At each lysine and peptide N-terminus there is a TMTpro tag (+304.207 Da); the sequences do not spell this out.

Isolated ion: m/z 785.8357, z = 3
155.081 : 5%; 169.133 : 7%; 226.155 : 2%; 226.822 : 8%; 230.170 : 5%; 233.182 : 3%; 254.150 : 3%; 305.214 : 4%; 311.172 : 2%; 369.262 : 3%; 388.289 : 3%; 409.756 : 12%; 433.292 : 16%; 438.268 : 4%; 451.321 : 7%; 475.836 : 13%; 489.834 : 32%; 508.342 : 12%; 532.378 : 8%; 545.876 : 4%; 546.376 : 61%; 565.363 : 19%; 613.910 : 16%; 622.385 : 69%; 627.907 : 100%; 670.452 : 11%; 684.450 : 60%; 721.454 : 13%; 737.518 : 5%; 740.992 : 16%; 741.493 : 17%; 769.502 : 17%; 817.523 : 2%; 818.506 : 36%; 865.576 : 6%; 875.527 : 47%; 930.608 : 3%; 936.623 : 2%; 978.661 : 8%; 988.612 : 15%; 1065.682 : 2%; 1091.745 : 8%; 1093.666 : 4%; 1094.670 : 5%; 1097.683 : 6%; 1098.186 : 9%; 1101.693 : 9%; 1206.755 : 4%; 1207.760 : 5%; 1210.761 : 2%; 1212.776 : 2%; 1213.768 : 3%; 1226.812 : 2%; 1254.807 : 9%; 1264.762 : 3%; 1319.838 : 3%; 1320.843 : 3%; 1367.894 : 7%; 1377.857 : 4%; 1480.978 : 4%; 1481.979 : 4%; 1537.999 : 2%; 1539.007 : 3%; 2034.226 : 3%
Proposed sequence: KQILYLLGPVGGGK [0.99]
PTMs: only the fixed ones | Monoisotopic mass: 2354.4871 Da | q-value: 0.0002 | Measured neutral mass: 2354.485 Da
Ion assignments: 451.321 (y1), 508.342 (y2), 565.363 (y3), 622.385 (y4), 721.454 (y5), 818.506 (y6), 409.756 (y6²⁺), 875.527 (y7), 438.268 (y7²⁺), 988.612 (y8), 1101.693 (y9), 1264.762 (y10), 737.518 (b1), 369.262 (b1²⁺), 865.576 (b2), 433.292 (b2²⁺), 978.661 (b3), 489.834 (b3²⁺), 1091.745 (b4), 546.376 (b4²⁺), 1254.807 (b5), 627.907 (b5²⁺), 1367.894 (b6), 684.450 (b6²⁺), 1480.978 (b7), 740.992 (b7²⁺), 1537.999 (b8), 769.502 (b8²⁺), 1226.812 (a5), 155.081 (internal GP), 254.150 (internal GPV), 311.172 (internal GPVG), 305.214 (intact tag), 741.493 (b7²⁺ 13C), 1481.979 (b7 13C), 1539.007 (b8 13C)

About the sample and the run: The protein sample was treated with trypsin for digestion. Instrument = Orbitrap Fusion Lumos.